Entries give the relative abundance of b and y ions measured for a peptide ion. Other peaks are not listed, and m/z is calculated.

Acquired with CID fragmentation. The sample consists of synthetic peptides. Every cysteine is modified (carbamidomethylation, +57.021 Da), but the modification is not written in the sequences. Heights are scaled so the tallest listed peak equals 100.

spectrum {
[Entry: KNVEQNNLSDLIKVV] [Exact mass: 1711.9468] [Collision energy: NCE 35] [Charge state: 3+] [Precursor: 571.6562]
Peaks
    (217.155,4) (y2)
    (229.670,2) (y4(2+))
    (243.145,1) (b2)
    (286.213,1) (y5(2+))
    (342.214,3) (b3)
    (343.726,1) (y6(2+))
    (345.250,7) (y3)
    (357.182,1) (b6(2+))
    (387.242,4) (y7(2+))
    (414.204,6) (b7(2+))
    (443.784,2) (y8(2+))
    (458.334,11) (y4)
    (470.746,18) (b8(2+))
    (471.256,10) (b4)
    (514.262,14) (b9(2+))
    (557.827,11) (y10(2+))
    (599.315,3) (b5)
    (621.856,2) (y11(2+))
    (628.318,15) (b11(2+))
    (684.859,27) (b12(2+))
    (686.445,12) (y6)
    (713.358,2) (b6)
    (735.912,3) (y13(2+))
    (748.907,39) (b13(2+))
    (773.477,20) (y7)
    (792.933,2) (y14(2+))
    (798.441,100) (b14(2+))
    (827.401,3) (b7)
    (886.561,2) (y8)
    (940.485,2) (b8)
    (1368.712,1) (b12)
}

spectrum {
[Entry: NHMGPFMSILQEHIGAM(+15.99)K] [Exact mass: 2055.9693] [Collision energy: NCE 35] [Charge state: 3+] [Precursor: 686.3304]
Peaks
    (252.109,14) (b2)
    (336.679,1) (y6(2+))
    (365.185,5) (y3)
    (383.150,8) (b3)
    (401.200,1) (y7(2+))
    (422.207,9) (y4)
    (440.171,2) (b4)
    (451.686,2) (b8(2+))
    (508.228,2) (b9(2+))
    (521.771,4) (y9(2+))
    (535.291,6) (y5)
    (564.770,3) (b10(2+))
    (578.313,2) (y10(2+))
    (621.829,4) (y11(2+))
    (628.799,1) (b11(2+))
    (672.350,7) (y6)
    (761.850,6) (b13(2+))
    (801.392,11) (y7)
    (809.410,16) (y14(2+))
    (815.333,2) (b7)
    (818.392,10) (b14(2+))
    (837.921,70) (y15(2+))
    (846.903,4) (b15(2+))
    (882.421,5) (b16(2+))
    (902.365,3) (b8)
    (903.441,100) (y16(2+))
    (929.451,9) (y8)
    (955.939,10) (b17(2+))
    (1015.449,5) (b9)
    (1042.535,7) (y9)
    (1128.533,2) (b10)
    (1242.651,2) (y11)
    (1385.634,1) (b12)
}

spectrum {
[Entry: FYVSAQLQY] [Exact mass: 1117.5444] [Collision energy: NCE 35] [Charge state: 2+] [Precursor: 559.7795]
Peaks
    (182.081,28) (y1)
    (310.140,3) (y2)
    (311.139,11) (b2)
    (423.224,2) (y3)
    (497.239,6) (b4)
    (551.282,39) (y4)
    (568.277,1) (b5)
    (622.320,2) (y5)
    (696.335,1) (b6)
    (709.352,2) (y6)
    (808.420,32) (y7)
    (809.419,15) (b7)
    (937.478,100) (b8)
}

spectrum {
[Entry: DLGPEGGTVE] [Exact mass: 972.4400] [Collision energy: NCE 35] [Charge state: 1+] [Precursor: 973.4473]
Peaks
    (462.219,4) (y5)
    (512.235,10) (b5)
    (569.257,6) (b6)
    (626.278,8) (b7)
    (688.315,32) (y7)
    (727.326,50) (b8)
    (745.336,76) (y8)
    (826.394,100) (b9)
    (858.420,4) (y9)
}

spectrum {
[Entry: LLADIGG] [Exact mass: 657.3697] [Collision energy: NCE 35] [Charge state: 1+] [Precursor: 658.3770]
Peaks
    (227.175,3) (b2)
    (246.145,2) (y3)
    (361.172,3) (y4)
    (413.239,36) (b4)
    (432.209,6) (y5)
    (526.324,100) (b5)
    (545.293,5) (y6)
    (583.345,32) (b6)
}

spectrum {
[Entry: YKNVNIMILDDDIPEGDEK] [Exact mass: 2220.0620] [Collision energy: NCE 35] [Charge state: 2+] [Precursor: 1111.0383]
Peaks
    (391.182,1) (y3)
    (406.208,2) (b3)
    (448.204,11) (y4)
    (505.277,4) (b4)
    (577.246,3) (y5)
    (602.823,3) (b10(2+))
    (619.320,4) (b5)
    (674.299,100) (y6)
    (732.404,21) (b6)
    (787.383,44) (y7)
    (801.882,1) (y14(2+))
    (863.444,14) (b7)
    (902.410,20) (y8)
    (915.951,1) (b16(2+))
    (965.459,1) (y17(2+))
    (973.464,3) (b17(2+))
    (976.528,38) (b8)
    (1017.437,37) (y9)
    (1029.507,3) (y18(2+))
    (1037.985,2) (b18(2+))
    (1089.613,26) (b9)
    (1132.464,34) (y10)
    (1204.639,27) (b10)
    (1245.548,66) (y11)
    (1319.666,18) (b11)
    (1358.632,32) (y12)
    (1434.693,36) (b12)
    (1489.673,57) (y13)
    (1547.777,85) (b13)
    (1602.757,12) (y14)
    (1644.830,1) (b14)
    (1716.800,22) (y15)
    (1773.873,6) (b15)
    (1815.868,6) (y16)
    (1929.911,10) (y17)
    (1945.921,15) (b17)
}

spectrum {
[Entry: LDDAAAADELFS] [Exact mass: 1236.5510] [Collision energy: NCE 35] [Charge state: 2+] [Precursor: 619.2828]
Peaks
    (253.118,5) (y2)
    (415.182,5) (b4)
    (486.219,27) (b5)
    (495.245,10) (y4)
    (557.257,46) (b6)
    (610.272,100) (y5)
    (628.294,20) (b7)
    (681.309,46) (y6)
    (743.321,12) (b8)
    (752.346,27) (y7)
    (823.383,5) (y8)
    (872.363,5) (b9)
    (985.447,27) (b10)
    (1132.516,7) (b11)
}

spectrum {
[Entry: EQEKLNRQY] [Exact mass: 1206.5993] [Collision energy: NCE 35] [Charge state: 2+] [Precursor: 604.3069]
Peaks
    (411.235,33) (y6(2+))
    (449.741,22) (b7(2+))
    (466.241,33) (y3)
    (475.756,22) (y7(2+))
    (513.770,56) (b8(2+))
    (539.786,22) (y8(2+))
    (580.284,89) (y4)
    (693.368,100) (y5)
    (821.463,44) (y6)
    (898.474,11) (b7)
    (950.505,44) (y7)
}

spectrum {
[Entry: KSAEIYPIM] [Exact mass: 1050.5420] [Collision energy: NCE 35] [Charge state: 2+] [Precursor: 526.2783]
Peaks
    (150.058,6) (y1)
    (263.142,6) (y2)
    (360.195,45) (y3)
    (395.211,41) (b7(2+))
    (416.214,3) (b4)
    (451.753,25) (b8(2+))
    (636.343,2) (y5)
    (692.361,58) (b6)
    (789.414,5) (b7)
    (902.498,100) (b8)
}

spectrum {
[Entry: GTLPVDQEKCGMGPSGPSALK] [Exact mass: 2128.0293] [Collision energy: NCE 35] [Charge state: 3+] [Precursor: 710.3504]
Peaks
    (272.160,1) (b3)
    (378.716,4) (y8(2+))
    (407.227,4) (y9(2+))
    (468.282,1) (b5)
    (515.319,3) (y5)
    (564.771,2) (b10(2+))
    (572.340,4) (y6)
    (581.273,3) (y12(2+))
    (583.309,3) (b6)
    (593.282,2) (b11(2+))
    (645.321,7) (y13(2+))
    (659.372,9) (y7)
    (687.313,13) (b13(2+))
    (756.425,14) (y8)
    (773.871,8) (y15(2+))
    (779.355,2) (b15(2+))
    (807.866,2) (b16(2+))
    (813.446,14) (y9)
    (831.385,7) (y16(2+))
    (840.410,2) (b8)
    (856.393,2) (b17(2+))
    (880.919,3) (y17(2+))
    (899.909,2) (b18(2+))
    (929.445,100) (y18(2+))
    (935.427,3) (b19(2+))
    (944.487,2) (y10)
    (968.505,2) (b9)
    (985.987,6) (y19(2+))
    (991.969,3) (b20(2+))
    (1001.508,2) (y11)
    (1161.539,1) (y12)
    (1185.557,1) (b11)
    (1316.597,3) (b12)
    (1373.619,1) (b13)
}

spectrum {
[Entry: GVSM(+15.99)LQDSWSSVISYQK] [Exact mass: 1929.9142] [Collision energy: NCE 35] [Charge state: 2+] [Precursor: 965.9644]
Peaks
    (275.171,2) (y2)
    (391.165,2) (b4)
    (438.235,16) (y3)
    (504.249,10) (b5)
    (525.267,100) (y4)
    (592.801,2) (y10(2+))
    (632.307,10) (b6)
    (638.351,56) (y5)
    (737.419,17) (y6)
    (747.334,16) (b7)
    (770.886,1) (y13(2+))
    (824.451,34) (y7)
    (834.366,10) (b8)
    (844.403,6) (y14(2+))
    (887.919,42) (y15(2+))
    (911.483,65) (y8)
    (937.454,5) (y16(2+))
    (1020.445,17) (b9)
    (1097.563,29) (y9)
    (1107.478,12) (b10)
    (1184.595,35) (y10)
    (1194.510,6) (b11)
    (1293.578,16) (b12)
    (1299.622,42) (y11)
    (1406.662,51) (b13)
    (1427.680,28) (y12)
    (1493.694,8) (b14)
    (1540.764,11) (y13)
    (1656.757,6) (b15)
    (1687.800,2) (y14)
    (1784.816,4) (b16)
}

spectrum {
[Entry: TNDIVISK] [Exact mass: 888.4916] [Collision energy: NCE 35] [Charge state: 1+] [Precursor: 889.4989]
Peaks
    (331.125,45) (b3)
    (347.229,52) (y3)
    (444.209,52) (b4)
    (446.297,44) (y4)
    (543.277,100) (b5)
    (559.381,62) (y5)
    (656.361,46) (b6)
    (674.408,19) (y6)
    (743.393,22) (b7)
    (788.451,2) (y7)
}

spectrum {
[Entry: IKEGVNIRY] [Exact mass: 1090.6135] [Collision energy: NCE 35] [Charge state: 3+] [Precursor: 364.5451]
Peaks
    (182.081,28) (y1)
    (186.118,2) (b3(2+))
    (214.629,1) (b4(2+))
    (226.137,3) (y3(2+))
    (242.186,9) (b2)
    (264.163,19) (b5(2+))
    (283.158,45) (y4(2+))
    (321.184,10) (b6(2+))
    (332.692,5) (y5(2+))
    (338.182,28) (y2)
    (371.229,1) (b3)
    (425.725,22) (y7(2+))
    (428.250,1) (b4)
    (451.266,31) (y3)
    (455.777,17) (b8(2+))
    (489.772,100) (y8(2+))
    (527.319,10) (b5)
    (565.309,32) (y4)
    (641.362,4) (b6)
}

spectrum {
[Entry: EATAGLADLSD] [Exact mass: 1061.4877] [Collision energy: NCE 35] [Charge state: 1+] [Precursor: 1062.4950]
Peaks
    (520.225,6) (y5)
    (543.277,12) (b6)
    (614.314,15) (b7)
    (633.309,5) (y6)
    (690.330,22) (y7)
    (729.341,43) (b8)
    (761.368,20) (y8)
    (842.425,100) (b9)
    (862.415,20) (y9)
    (929.457,58) (b10)
    (933.452,3) (y10)
}